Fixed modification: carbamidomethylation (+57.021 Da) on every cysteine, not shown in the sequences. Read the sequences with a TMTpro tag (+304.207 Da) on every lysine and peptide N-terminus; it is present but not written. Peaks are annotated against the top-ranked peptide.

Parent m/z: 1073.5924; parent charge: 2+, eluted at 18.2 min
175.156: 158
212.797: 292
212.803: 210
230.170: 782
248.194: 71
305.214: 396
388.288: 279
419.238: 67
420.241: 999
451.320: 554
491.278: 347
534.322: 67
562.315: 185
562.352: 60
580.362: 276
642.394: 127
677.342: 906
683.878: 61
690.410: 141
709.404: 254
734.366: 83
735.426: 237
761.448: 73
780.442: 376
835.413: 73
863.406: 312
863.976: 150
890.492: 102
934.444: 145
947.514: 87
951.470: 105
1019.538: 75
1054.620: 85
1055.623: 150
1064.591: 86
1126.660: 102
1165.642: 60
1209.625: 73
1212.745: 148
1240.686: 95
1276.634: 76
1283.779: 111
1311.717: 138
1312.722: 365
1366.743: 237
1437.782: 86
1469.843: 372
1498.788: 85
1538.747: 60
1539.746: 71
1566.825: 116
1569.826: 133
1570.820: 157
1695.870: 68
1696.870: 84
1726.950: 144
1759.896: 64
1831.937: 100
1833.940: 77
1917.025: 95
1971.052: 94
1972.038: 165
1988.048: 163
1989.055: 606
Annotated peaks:
  305.214 tag ion
  420.241 b1+
  451.320 y1+
  491.278 b2+
  534.322 a3+
  562.315 b3+
  562.352 y2-H2O+
  580.362 y2+
  642.394 y6++
  677.342 b4+
  683.878 b8++
  690.410 GEAK internal
  709.404 y3+
  734.366 b5+
  735.426 y8++
  780.442 y4+
  835.413 a6+
  863.406 b6+
  863.976 y11++
  934.444 b7+
  1064.591 precursor-H2O++
  1212.745 y5+
  1283.779 y6+
  1366.743 b8+
  1437.782 b9+
  1469.843 y8+
  1566.825 b10+
  1695.870 b11+
  1696.870 b11+ iso1
  1726.950 y11+
ID: DAADGEAKAEEK, 99%
Mods: only the fixed ones
Mass error: -1.5 ppm
Intensity explained: 58%
Cleavages seen: 11 of 11
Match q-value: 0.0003
Protein: Brain acid soluble protein 1 (Basp1, Q05175)
Location: 61-72
Taxon: Rattus norvegicus
Neutral mass: 2145.170 Da

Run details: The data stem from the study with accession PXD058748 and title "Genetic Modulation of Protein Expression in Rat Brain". The sample was sourced from Rattus norvegicus. Experimental condition: material: whole brain. Digestion protease: trypsin. Instrument = Orbitrap Fusion; fragmentation = HCD.